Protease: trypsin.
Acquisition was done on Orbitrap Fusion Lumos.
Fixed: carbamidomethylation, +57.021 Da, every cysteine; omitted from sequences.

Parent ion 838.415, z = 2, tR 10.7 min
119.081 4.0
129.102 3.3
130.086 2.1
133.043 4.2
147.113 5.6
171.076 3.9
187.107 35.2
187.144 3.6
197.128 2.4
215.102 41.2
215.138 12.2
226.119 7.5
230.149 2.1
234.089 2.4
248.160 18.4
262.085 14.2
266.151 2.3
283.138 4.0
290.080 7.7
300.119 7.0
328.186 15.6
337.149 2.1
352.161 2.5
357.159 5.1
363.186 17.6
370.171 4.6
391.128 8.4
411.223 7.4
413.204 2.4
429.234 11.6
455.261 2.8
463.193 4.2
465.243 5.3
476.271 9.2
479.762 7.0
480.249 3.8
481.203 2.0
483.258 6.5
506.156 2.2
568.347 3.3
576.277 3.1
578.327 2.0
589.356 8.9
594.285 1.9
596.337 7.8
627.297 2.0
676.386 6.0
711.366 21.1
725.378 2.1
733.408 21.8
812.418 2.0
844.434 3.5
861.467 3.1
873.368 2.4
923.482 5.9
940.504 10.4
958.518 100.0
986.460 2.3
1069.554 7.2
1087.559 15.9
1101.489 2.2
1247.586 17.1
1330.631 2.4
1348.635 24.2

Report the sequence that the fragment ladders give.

Given a precursor m/z of 838.415 and a charge of 2+, the neutral mass equals 1674.815 Da.

Start at 19.018 (water plus a proton) and follow the y series from the C-terminus:
y1 147.113: +128.095 = K
y2 248.160: +101.047 = T
y3 363.186: +115.026 = D
y4 476.271: +113.085 = L/I
y5 589.356: +113.085 = L/I
y6 676.386: +87.030 = S
y7 733.408: +57.022 = G
y8 861.467: +128.059 = Q
y9 958.518: +97.051 = P
y10 1087.559: +129.041 = E
y11 1247.586: +160.027 = C(+57.02)
y12 1348.635: +101.049 = T
The last y ion falls 327.19 short of MH+, which corresponds to an unassigned stretch

The b ions, taken from the N-terminus, build up from a proton (1.007):
b2 215.102: +214.095 = maybe D + V; order not shown
b3 328.186: +113.084 = L/I
b4 429.234: +101.048 = T

So far the sequence reads <gap 214.095>LTCEPQGSLLDTK, with masses in place of the unread parts. Leu and Ile weigh the same, so both are written L.

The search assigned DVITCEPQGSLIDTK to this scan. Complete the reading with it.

DV weighs 214.095, for the gap of 214.095.
Whole peptide: calculated 1674.813 Da, measured 1674.815.

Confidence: confident
Fragment ions:
y1+ 147.11
y2+ 248.16
y3+ 363.19
y4+ 476.27
y5+ 589.36
y6+ 676.39
y7+ 733.41
y8+ 861.47
y9+ 958.52
y9++ 479.76
y10+ 1087.56
y11+ 1247.59
y12+ 1348.64
b2+ 215.10
b3+ 328.19
b4+ 429.23
y1-H2O+ 129.10
y1-NH3+ 130.09
y2-H2O+ 230.15
y8-NH3+ 844.43
y9-H2O+ 940.50
y10-H2O+ 1069.55
y12-H2O+ 1330.63
b4-H2O+ 411.22
a2+ 187.11
internal IT-CO 187.14
internal IT-H2O 197.13
internal IT 215.14
internal PQ 226.12
internal TC-CO 234.09
internal TC 262.09
internal PQG 283.14
internal CE 290.08
internal PQGS 370.17
internal TCE 391.13
internal PQGSL 483.26
internal PQGSLI 596.34
immonium C(cam) 133.04